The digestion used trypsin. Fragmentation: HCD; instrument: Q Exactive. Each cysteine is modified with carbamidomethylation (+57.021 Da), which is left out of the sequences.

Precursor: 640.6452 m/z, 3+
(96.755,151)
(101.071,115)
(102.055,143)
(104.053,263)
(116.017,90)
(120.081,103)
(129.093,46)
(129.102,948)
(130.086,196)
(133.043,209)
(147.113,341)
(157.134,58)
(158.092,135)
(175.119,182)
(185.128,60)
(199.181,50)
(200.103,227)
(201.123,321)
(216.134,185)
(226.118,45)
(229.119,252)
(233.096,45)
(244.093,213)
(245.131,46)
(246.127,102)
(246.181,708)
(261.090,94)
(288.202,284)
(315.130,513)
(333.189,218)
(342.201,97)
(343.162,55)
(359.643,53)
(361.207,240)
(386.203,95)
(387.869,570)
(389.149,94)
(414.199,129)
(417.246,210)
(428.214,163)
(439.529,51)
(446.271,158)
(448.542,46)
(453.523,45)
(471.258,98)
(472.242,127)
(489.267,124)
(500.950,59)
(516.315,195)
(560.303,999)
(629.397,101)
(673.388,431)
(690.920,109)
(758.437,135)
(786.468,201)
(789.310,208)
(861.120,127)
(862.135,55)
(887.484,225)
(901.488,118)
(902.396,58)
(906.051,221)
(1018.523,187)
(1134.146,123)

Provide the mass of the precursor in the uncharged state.
It comes to 1918.914 Da, via (m/z − 1.00728) × 3.

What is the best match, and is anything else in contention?
CKDENAAIMEELVELR - 0.99

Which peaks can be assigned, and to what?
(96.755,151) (unknown)
(101.071,115) (unknown)
(102.055,143) (Imm-E)
(104.053,263) (Imm-M)
(116.017,90) (unknown)
(120.081,103) (unknown)
(129.093,46) (unknown)
(129.102,948) (unknown)
(130.086,196) (unknown)
(133.043,209) (a1)
(147.113,341) (unknown)
(157.134,58) (unknown)
(158.092,135) (y1-17)
(175.119,182) (y1)
(185.128,60) (unknown)
(199.181,50) (unknown)
(200.103,227) (unknown)
(201.123,321) (unknown)
(216.134,185) (unknown)
(226.118,45) (unknown)
(229.119,252) (unknown)
(233.096,45) (unknown)
(244.093,213) (unknown)
(245.131,46) (unknown)
(246.127,102) (unknown)
(246.181,708) (unknown)
(261.090,94) (unknown)
(288.202,284) (y2)
(315.130,513) (unknown)
(333.189,218) (unknown)
(342.201,97) (unknown)
(343.162,55) (unknown)
(359.643,53) (b6^2+)
(361.207,240) (unknown)
(386.203,95) (unknown)
(387.869,570) (unknown)
(389.149,94) (unknown)
(414.199,129) (unknown)
(417.246,210) (y3)
(428.214,163) (unknown)
(439.529,51) (unknown)
(446.271,158) (unknown)
(448.542,46) (unknown)
(453.523,45) (unknown)
(471.258,98) (unknown)
(472.242,127) (unknown)
(489.267,124) (unknown)
(500.950,59) (unknown)
(516.315,195) (y4)
(560.303,999) (unknown)
(629.397,101) (y5)
(673.388,431) (unknown)
(690.920,109) (unknown)
(758.437,135) (y6)
(786.468,201) (unknown)
(789.310,208) (b7)
(861.120,127) (unknown)
(862.135,55) (unknown)
(887.484,225) (y7)
(901.488,118) (unknown)
(902.396,58) (b8)
(906.051,221) (unknown)
(1018.523,187) (y8)
(1134.146,123) (unknown)

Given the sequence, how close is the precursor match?
The error is +0.5 ppm, given a calculated m/z of 640.6449.

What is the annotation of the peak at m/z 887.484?
The ion y7 accounts for m/z 887.484: the last 7 residues (EELVELR), charge 1+.

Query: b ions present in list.
b6, b7 and b8.

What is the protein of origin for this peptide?
Peptidase M3A/M3B catalytic domain-containing protein (TRIADDRAFT_22587, B3RQH1, Trichoplax adhaerens), residues 233 to 248.